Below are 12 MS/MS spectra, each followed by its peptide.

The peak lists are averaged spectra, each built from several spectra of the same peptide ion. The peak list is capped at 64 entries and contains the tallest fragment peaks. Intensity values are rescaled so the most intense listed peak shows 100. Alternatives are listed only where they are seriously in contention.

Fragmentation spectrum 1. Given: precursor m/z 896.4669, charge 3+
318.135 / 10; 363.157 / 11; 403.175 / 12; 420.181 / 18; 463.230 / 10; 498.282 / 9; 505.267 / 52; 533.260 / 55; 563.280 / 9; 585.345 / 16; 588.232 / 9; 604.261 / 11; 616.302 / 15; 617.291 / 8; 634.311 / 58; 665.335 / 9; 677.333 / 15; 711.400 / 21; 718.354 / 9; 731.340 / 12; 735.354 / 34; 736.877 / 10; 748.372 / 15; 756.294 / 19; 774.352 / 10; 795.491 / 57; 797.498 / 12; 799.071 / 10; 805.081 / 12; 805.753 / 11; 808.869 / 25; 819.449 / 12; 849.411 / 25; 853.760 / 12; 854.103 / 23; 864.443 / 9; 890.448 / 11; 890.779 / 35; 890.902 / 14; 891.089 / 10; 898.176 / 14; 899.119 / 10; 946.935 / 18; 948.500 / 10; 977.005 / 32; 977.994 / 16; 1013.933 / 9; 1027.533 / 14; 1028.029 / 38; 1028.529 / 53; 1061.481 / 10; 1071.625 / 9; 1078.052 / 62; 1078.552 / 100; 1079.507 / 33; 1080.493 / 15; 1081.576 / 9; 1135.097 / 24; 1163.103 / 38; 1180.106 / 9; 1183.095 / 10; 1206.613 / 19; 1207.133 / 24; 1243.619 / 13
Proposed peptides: {"AGFSGITTGVC[Carbamidomethyl]NTHNVYLPIPEVIK": "90%"}
Peak assignments:
m/z 363.157: b4
m/z 420.181: b5
m/z 505.267: a6
m/z 533.260: b6
m/z 585.345: y5
m/z 616.302: b7-H2O
m/z 634.311: b7
m/z 711.400: y12(2+)
m/z 735.354: b8
m/z 774.352: b9-H2O
m/z 795.491: y7
m/z 808.869: b16(2+)
m/z 853.760: y23(3+)
m/z 854.103: y23(3+) isotope
m/z 890.448: p-H2O(3+)
m/z 890.779: p-NH3(3+)
m/z 946.935: b18(2+)
m/z 948.500: y16(2+)
m/z 977.005: y17(2+)
m/z 1027.533: y18(2+)
m/z 1071.625: y9
m/z 1078.052: y19(2+)
m/z 1078.552: y19(2+) isotope
m/z 1163.103: y21(2+)
m/z 1206.613: y22(2+)
m/z 1207.133: y22(2+) isotope

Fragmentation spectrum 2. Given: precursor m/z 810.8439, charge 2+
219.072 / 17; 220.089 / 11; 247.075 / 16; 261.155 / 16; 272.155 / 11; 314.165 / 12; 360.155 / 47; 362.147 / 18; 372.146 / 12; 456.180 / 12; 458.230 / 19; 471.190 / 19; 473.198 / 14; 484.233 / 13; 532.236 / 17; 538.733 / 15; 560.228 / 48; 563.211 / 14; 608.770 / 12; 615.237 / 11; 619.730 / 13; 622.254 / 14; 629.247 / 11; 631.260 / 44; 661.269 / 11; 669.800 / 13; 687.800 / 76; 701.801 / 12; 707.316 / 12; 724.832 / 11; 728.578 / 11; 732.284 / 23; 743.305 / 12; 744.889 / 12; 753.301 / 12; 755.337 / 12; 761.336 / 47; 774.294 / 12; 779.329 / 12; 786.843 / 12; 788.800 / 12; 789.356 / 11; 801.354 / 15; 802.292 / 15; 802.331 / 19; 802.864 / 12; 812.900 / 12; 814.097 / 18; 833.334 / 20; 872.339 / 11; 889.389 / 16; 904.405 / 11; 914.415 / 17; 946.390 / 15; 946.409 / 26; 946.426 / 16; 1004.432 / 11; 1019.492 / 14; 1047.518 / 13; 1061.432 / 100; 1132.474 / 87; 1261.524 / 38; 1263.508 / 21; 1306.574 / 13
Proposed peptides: {"DMLEAN[Deamidated]GQDTSGPER": "99%"}
Peak assignments:
m/z 219.072: a2
m/z 247.075: b2
m/z 314.165: internal-LEA
m/z 360.155: b3
m/z 372.146: internal-AN[Deamidated]GQ
m/z 458.230: y4
m/z 471.190: b4-H2O
m/z 532.236: a5
m/z 560.228: b5
m/z 622.254: y12-H2O(2+)
m/z 631.260: y12(2+)
m/z 687.800: y13(2+)
m/z 732.284: b7
m/z 743.305: y7-H2O
m/z 761.336: y7
m/z 802.331: p-NH3(2+)
m/z 889.389: y8
m/z 946.426: y9
m/z 1061.432: y10
m/z 1132.474: y11
m/z 1261.524: y12

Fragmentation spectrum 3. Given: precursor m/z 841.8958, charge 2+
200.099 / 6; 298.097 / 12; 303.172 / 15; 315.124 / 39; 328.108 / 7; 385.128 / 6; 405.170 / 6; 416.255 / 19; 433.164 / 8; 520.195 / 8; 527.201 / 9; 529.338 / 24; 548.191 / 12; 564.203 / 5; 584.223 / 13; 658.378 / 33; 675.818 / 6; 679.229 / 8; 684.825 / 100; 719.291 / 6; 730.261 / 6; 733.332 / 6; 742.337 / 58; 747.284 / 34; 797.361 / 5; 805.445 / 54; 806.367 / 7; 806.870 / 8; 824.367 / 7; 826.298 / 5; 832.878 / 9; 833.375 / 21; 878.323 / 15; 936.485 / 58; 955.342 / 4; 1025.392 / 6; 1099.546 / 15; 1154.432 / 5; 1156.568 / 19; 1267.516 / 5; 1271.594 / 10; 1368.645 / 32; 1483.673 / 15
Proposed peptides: {"AQDPDGYMFELIQR": "99%"}
Peak assignments:
m/z 200.099: b2
m/z 298.097: b3-NH3
m/z 303.172: y2
m/z 315.124: b3
m/z 328.108: internal-DPD
m/z 385.128: internal-DPDG
m/z 416.255: y3
m/z 433.164: internal-PDGY
m/z 527.201: b5
m/z 529.338: y4
m/z 564.203: internal-PDGYM
m/z 584.223: b6
m/z 658.378: y5
m/z 675.818: y11-H2O(2+)
m/z 684.825: y11(2+)
m/z 719.291: a7
m/z 730.261: b7-NH3
m/z 733.332: y12-H2O(2+)
m/z 742.337: y12(2+)
m/z 747.284: b7
m/z 797.361: y13-H2O(2+)
m/z 805.445: y6
m/z 806.367: y13(2+)
m/z 806.870: y13(2+) isotope
m/z 832.878: p-H2O(2+)
m/z 833.375: p-NH3(2+)
m/z 878.323: b8
m/z 936.485: y7
m/z 1025.392: b9
m/z 1099.546: y8
m/z 1154.432: b10
m/z 1156.568: y9
m/z 1267.516: b11
m/z 1271.594: y10
m/z 1368.645: y11
m/z 1483.673: y12

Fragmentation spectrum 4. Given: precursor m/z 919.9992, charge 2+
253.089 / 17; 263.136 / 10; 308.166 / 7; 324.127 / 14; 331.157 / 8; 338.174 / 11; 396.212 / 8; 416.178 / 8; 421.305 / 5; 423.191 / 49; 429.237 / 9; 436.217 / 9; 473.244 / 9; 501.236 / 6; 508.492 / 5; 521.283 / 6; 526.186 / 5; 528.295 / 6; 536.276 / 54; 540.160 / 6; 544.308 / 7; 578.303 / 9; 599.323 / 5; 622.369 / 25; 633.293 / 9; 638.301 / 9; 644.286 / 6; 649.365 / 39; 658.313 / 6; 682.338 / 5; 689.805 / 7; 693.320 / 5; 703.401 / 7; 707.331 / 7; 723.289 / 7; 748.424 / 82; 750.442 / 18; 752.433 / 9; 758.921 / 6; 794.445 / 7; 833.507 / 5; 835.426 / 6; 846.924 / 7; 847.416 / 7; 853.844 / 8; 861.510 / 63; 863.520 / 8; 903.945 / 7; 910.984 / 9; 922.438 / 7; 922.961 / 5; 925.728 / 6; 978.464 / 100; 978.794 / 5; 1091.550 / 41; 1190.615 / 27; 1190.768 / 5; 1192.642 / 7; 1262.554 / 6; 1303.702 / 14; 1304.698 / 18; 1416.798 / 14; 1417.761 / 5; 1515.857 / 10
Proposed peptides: {"DHAVLLVLPSGVYHYR": "99%"}
Peak assignments:
m/z 253.089: b2
m/z 263.136: internal-VY
m/z 308.166: internal-HAV
m/z 324.127: b3
m/z 338.174: y2
m/z 423.191: b4
m/z 536.276: b5
m/z 638.301: y4
m/z 649.365: b6
m/z 748.424: b7
m/z 833.507: a8
m/z 861.510: b8
m/z 910.984: p-H2O(2+)
m/z 978.464: y8
m/z 1091.550: y9
m/z 1190.615: y10
m/z 1303.702: y11
m/z 1304.698: y11 isotope
m/z 1416.798: y12
m/z 1515.857: y13

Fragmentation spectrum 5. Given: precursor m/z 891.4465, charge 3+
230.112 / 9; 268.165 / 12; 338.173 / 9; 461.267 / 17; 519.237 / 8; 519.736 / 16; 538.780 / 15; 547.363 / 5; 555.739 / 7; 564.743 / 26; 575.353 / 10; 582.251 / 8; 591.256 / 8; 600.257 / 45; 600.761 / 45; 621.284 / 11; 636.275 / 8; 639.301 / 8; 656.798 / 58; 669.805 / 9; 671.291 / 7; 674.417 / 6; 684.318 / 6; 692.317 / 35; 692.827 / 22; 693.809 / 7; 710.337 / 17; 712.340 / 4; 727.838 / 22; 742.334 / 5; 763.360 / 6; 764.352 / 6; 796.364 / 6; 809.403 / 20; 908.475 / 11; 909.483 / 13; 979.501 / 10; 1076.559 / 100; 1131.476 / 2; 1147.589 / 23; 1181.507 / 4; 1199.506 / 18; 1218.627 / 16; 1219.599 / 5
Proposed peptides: {"AASAPFHNTC[Carbamidomethyl]AALAAAAPAVVASVDYR": "99%"}
Peak assignments:
m/z 230.112: b3
m/z 268.165: internal-PAV
m/z 338.173: y2
m/z 538.780: y10(2+)
m/z 555.739: b11-H2O(2+)
m/z 564.743: b11(2+)
m/z 591.256: b12-H2O(2+)
m/z 600.257: b12(2+)
m/z 600.761: b12(2+) isotope
m/z 621.284: y5-H2O
m/z 639.301: y5
m/z 656.798: b13(2+)
m/z 692.317: b14(2+)
m/z 692.827: b14(2+) isotope
m/z 710.337: y6
m/z 727.838: b15(2+)
m/z 763.360: b16(2+)
m/z 796.364: b8
m/z 809.403: y7
m/z 908.475: y8
m/z 979.501: y9
m/z 1076.559: y10
m/z 1147.589: y11
m/z 1181.507: b12-H2O
m/z 1199.506: b12
m/z 1218.627: y12

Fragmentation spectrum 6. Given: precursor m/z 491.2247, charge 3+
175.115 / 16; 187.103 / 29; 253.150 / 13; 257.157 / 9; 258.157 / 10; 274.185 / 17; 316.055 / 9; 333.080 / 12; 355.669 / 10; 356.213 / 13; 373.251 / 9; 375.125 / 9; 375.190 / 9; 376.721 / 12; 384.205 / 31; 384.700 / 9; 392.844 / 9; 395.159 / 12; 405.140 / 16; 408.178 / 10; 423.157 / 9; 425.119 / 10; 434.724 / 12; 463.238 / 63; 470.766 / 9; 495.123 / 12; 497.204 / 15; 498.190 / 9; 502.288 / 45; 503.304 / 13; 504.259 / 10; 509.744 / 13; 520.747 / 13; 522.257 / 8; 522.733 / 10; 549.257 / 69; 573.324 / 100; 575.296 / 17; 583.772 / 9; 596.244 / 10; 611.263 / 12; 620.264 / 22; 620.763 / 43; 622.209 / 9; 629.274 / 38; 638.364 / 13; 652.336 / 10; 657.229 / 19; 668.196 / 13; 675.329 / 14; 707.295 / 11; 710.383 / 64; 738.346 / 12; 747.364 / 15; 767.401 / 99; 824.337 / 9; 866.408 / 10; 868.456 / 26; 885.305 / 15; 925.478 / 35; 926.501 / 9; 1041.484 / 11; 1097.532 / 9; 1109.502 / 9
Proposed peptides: {"DVC[Carbamidomethyl]GN[Deamidated]GTGHAEVVR": "99%"}
Peak assignments:
m/z 175.115: y1
m/z 187.103: a2
m/z 257.157: y2-NH3
m/z 274.185: y2
m/z 333.080: internal-C[Carbamidomethyl]GN[Deamidated]
m/z 356.213: y3-NH3
m/z 373.251: y3
m/z 375.125: b3
m/z 375.190: y7-H2O(2+)
m/z 384.205: y7(2+)
m/z 384.700: y7(2+) isotope
m/z 395.159: internal-GHAE
m/z 434.724: y8(2+)
m/z 463.238: y9(2+)
m/z 502.288: y4
m/z 520.747: y10(2+)
m/z 549.257: y11(2+)
m/z 573.324: y5
m/z 620.264: y12-H2O(2+)
m/z 620.763: y12-NH3(2+)
m/z 629.274: y12(2+)
m/z 710.383: y6
m/z 767.401: y7
m/z 868.456: y8
m/z 925.478: y9
m/z 1097.532: y11

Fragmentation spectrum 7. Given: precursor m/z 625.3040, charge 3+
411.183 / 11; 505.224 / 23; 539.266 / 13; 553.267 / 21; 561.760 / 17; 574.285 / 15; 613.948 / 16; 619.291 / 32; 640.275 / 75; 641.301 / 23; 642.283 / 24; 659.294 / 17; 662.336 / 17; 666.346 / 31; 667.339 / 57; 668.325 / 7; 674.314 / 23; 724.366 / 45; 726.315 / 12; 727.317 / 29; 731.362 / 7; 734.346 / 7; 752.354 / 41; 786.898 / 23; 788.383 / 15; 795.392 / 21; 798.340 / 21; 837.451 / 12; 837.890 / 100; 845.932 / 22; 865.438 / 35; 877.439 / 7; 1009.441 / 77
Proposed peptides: {"AQSQLSHIPNASPMQQH": "90%"}
Peak assignments:
m/z 505.224: y9(2+)
m/z 561.760: y10(2+)
m/z 574.285: b11(2+)
m/z 619.291: p-H2O(3+)
m/z 640.275: y5
m/z 724.366: a7
m/z 727.317: y6
m/z 734.346: b7-H2O
m/z 752.354: b7
m/z 798.340: y7
m/z 837.451: a8
m/z 837.890: y15(2+)
m/z 865.438: b8
m/z 1009.441: y9

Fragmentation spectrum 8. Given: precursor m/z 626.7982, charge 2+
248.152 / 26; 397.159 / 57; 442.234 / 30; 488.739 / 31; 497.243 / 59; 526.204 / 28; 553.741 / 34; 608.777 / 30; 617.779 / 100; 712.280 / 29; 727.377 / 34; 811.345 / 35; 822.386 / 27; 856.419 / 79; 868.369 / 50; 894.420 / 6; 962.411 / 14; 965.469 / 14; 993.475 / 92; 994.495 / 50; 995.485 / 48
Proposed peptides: {"C[Carbamidomethyl]VHEWVGHTK": "99%"}
Peak assignments:
m/z 248.152: y2
m/z 397.159: b3
m/z 442.234: y4
m/z 497.243: y8(2+)
m/z 526.204: b4
m/z 553.741: b9(2+)
m/z 617.779: p-H2O(2+)
m/z 712.280: b5
m/z 727.377: y6
m/z 811.345: b6
m/z 856.419: y7
m/z 868.369: b7
m/z 993.475: y8
m/z 994.495: y8 isotope
m/z 995.485: y8 2nd isotope

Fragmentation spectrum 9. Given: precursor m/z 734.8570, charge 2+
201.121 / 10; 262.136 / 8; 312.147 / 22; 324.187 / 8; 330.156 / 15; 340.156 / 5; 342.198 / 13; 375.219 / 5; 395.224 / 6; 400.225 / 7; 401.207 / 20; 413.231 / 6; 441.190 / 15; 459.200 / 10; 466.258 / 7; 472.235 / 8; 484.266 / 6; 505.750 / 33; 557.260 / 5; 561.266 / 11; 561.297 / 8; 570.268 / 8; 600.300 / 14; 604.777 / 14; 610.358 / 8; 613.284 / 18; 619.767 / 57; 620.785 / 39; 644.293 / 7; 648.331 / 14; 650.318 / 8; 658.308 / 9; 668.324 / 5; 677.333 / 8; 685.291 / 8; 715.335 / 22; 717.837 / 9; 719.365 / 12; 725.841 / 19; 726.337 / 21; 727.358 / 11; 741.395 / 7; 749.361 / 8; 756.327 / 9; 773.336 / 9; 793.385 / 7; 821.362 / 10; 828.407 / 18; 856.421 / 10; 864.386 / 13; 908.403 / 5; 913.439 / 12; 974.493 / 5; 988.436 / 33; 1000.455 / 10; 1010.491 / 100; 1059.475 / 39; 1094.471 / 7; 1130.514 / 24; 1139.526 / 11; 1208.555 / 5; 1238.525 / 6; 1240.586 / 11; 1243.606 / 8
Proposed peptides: {"DLTEPGHASWLDK": "99%"}
Peak assignments:
m/z 201.121: a2
m/z 262.136: y2
m/z 312.147: b3-H2O
m/z 330.156: b3
m/z 375.219: y3
m/z 441.190: b4-H2O
m/z 459.200: b4
m/z 505.750: y9(2+)
m/z 561.266: y10-H2O(2+)
m/z 561.297: y4
m/z 570.268: y10(2+)
m/z 613.284: b6
m/z 620.785: y11(2+)
m/z 648.331: y5
m/z 668.324: y12-H2O(2+)
m/z 677.333: y12(2+)
m/z 719.365: y6
m/z 725.841: p-H2O(2+)
m/z 726.337: p-NH3(2+)
m/z 821.362: b8
m/z 856.421: y7
m/z 908.403: b9
m/z 913.439: y8
m/z 1010.491: y9
m/z 1094.471: b10
m/z 1139.526: y10
m/z 1240.586: y11

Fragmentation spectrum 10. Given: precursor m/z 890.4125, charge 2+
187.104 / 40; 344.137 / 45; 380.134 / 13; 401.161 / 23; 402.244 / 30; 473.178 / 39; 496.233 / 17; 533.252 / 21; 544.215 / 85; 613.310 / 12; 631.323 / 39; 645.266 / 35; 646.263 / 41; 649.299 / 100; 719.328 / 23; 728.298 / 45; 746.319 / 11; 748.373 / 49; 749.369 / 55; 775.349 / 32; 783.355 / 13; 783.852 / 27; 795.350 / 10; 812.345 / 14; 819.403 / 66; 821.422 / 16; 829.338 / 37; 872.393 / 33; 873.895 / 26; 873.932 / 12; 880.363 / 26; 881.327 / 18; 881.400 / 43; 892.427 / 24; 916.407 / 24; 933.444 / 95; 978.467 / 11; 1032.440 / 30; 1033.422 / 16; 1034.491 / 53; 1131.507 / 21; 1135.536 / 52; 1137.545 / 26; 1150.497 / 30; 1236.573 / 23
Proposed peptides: {"DVEEATTTNAVSC[Carbamidomethyl]GVAR": "99%"}
Peak assignments:
m/z 187.104: a2
m/z 344.137: b3
m/z 402.244: y4
m/z 473.178: b4
m/z 544.215: b5
m/z 645.266: b6
m/z 649.299: y6
m/z 728.298: b7-H2O
m/z 746.319: b7
m/z 748.373: y7
m/z 783.355: y15(2+)
m/z 819.403: y8
m/z 829.338: b8-H2O
m/z 881.400: p-H2O(2+)
m/z 916.407: y9-NH3
m/z 933.444: y9
m/z 1032.440: b10
m/z 1034.491: y10
m/z 1131.507: b11
m/z 1135.536: y11
m/z 1236.573: y12

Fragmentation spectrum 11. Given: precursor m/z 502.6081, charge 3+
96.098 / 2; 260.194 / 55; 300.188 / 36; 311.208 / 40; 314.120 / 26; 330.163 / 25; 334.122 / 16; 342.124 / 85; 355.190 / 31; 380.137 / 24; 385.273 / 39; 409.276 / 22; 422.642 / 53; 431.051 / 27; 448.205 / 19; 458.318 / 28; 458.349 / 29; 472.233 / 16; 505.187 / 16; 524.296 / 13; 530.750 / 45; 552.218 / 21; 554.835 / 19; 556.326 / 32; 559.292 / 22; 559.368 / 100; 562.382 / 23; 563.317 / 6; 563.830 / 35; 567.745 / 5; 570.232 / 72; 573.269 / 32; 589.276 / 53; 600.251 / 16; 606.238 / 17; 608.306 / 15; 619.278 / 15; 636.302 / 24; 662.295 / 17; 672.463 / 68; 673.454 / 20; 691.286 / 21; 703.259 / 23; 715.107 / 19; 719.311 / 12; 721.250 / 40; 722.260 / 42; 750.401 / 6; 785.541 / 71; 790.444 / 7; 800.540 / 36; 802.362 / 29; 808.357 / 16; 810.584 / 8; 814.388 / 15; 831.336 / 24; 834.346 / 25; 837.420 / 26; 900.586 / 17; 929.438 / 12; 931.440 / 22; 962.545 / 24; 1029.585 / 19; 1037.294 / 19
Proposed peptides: {"DTYPEDLLTVVLK": "99%"}
Peak assignments:
m/z 260.194: y2
m/z 300.188: internal-TVV
m/z 342.124: internal-PED
m/z 380.137: b3
m/z 458.349: y4
m/z 505.187: internal-YPED
m/z 554.835: y10-H2O(2+)
m/z 559.368: y5
m/z 563.830: y10(2+)
m/z 606.238: b5
m/z 672.463: y6
m/z 673.454: y6 isotope
m/z 703.259: b6-H2O
m/z 721.250: b6
m/z 785.541: y7
m/z 834.346: b7
m/z 900.586: y8
m/z 929.438: b8-H2O
m/z 1029.585: y9

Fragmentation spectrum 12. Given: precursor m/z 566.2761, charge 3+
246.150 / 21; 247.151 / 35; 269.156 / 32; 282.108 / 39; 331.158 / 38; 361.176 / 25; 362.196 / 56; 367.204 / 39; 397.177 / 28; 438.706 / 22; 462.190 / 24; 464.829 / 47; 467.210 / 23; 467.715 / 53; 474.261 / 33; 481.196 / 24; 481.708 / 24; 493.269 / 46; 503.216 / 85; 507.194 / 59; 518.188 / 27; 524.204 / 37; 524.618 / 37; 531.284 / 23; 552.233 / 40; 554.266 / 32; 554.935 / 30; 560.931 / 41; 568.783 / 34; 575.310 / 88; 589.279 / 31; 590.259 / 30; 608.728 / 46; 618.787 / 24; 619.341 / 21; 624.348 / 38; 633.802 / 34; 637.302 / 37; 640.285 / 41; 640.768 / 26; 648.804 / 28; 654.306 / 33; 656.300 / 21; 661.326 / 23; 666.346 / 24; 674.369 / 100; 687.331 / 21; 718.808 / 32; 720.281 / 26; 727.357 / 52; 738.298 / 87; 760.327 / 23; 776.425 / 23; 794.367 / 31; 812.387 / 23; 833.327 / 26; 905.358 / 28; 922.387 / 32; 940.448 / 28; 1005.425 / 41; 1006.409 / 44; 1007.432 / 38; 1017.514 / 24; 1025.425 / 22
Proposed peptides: {"AEGHEVDPSTVTLDAR": "99%"}
Peak assignments:
m/z 246.150: y2
m/z 361.176: y3
m/z 474.261: y4
m/z 481.196: internal-HEVD
m/z 503.216: b10-H2O(2+)
m/z 524.204: b5
m/z 575.310: y5
m/z 674.369: y6
m/z 720.281: b7-H2O
m/z 738.298: b7
m/z 922.387: b9
m/z 1005.425: b10-H2O

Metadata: Source species: Zea mays. Fragmentation = CID.